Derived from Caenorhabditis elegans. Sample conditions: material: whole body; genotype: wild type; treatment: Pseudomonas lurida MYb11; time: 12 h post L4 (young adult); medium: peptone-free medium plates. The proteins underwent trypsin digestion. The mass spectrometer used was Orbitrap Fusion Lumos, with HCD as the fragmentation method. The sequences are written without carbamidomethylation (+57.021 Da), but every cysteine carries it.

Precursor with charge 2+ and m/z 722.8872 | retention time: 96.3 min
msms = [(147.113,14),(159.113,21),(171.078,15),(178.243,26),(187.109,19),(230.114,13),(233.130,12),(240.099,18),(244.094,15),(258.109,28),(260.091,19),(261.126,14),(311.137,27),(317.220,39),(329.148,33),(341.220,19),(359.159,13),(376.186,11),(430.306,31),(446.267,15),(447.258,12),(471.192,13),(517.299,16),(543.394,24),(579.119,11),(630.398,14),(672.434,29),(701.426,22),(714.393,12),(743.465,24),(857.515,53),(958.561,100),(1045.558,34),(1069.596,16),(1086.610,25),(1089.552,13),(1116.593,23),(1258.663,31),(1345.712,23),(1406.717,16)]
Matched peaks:
147.113 y1
317.220 y3
430.306 y4
543.394 y5
672.434 y6
743.465 y7
857.515 y8
958.561 y9
1086.610 y10
1258.663 y12
1345.712 y13
187.109 b2
359.159 b4
1069.596 y10-NH3
159.113 a2
230.114 QT internal
244.094 DQ internal
260.091 SGD internal
Call: VSGDQTNAEILGLK
How sure: 0.99
Modifications: none | Calculated monoisotopic mass: 1443.7569 Da | Error: +2.0 ppm | Matched intensity: 56% | Measured neutral mass: 1443.760 Da | Order taken from the database: G3-D4, G12-L13